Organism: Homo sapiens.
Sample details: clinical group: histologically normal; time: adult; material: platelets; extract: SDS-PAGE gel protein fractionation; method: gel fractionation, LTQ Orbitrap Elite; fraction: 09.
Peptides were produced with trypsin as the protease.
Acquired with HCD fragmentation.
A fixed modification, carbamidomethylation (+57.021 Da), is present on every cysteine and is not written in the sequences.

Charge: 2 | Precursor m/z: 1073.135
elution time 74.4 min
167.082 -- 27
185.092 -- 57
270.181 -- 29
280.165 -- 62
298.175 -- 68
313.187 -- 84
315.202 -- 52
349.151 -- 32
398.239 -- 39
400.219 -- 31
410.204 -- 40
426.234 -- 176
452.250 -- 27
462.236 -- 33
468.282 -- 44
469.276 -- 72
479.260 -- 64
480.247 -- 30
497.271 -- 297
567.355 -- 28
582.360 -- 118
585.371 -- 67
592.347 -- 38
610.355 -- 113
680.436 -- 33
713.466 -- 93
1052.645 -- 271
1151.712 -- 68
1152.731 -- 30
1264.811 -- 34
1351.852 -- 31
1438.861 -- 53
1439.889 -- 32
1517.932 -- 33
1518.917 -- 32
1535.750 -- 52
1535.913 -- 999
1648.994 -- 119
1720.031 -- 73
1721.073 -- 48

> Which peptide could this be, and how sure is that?
PSLQALPSSLVPLEKPVTLR
Est. probability: 0.99

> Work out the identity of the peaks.
b2-H2O+: 167.082
b2+: 185.092
a3+: 270.181
b3-H2O+: 280.165
b3+: 298.175
int. LQA: 313.187
a4+: 398.239
int. SLQA: 400.219
b4+: 426.234
int. PLEK: 468.282
a5+: 469.276
b5-H2O+: 479.260
b5-NH3+: 480.247
b5+: 497.271
y5-H2O+: 567.355
a6+: 582.360
y5+: 585.371
b6-H2O+: 592.347
b6+: 610.355
y6+: 713.466
y9+: 1052.645
y10+: 1151.712
y13+: 1438.861
y14+: 1535.913
y15+: 1648.994
y16+: 1720.031

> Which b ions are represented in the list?
b2, b3, b4, b5 and b6.